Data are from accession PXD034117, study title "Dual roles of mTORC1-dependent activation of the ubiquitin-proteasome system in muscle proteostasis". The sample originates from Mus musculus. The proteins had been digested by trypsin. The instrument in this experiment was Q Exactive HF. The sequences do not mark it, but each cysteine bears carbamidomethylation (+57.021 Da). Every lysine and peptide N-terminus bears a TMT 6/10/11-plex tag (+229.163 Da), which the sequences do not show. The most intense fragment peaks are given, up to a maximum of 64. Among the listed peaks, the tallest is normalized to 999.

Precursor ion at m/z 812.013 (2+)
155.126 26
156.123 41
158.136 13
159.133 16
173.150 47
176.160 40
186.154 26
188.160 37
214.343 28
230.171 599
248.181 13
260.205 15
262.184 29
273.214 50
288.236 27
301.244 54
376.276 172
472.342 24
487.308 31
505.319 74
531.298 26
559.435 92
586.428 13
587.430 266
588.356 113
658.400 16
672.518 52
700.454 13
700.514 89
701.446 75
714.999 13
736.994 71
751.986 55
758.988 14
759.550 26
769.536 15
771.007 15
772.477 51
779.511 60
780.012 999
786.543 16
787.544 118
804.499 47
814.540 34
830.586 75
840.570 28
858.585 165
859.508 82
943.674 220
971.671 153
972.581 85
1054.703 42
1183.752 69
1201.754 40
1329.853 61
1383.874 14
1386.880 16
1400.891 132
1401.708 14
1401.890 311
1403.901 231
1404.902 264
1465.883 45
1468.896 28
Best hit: KLSAIM[+15.9949]EK [99%]
Molecular formula: C64[13C]12H134N13[15N]3O19S; Monoisotopic mass: 1622.0045 Da; Intensity explained: 63%; Backbone bonds with an ion: 7 of 7; Protein match: Adenylate kinase isoenzyme 1 (Ak1, Q9R0Y5); Residues: 56-63; Protein's organism: Mus musculus; Measured neutral mass: 1622.011 Da
Assignments: 780.012 = p-CH4SO²⁺; 230.171 = whole tag; 587.430 = b1; 943.674 = a5; 376.276 = y1; 858.585 = b4; 971.671 = b5; 787.544 = b3; 588.356 = y3-CH4SO; 559.435 = a1; 700.514 = b2; 859.508 = y6-CH4SO; 701.446 = y4-CH4SO; 830.586 = a4; 505.319 = y2; 1183.752 = b7-CH4SO; 672.518 = a2; 772.477 = y5-CH4SO; 1054.703 = b6-CH4SO; 487.308 = y2-H2O; 840.570 = b4-H2O; 759.550 = a3; 769.536 = b3-H2O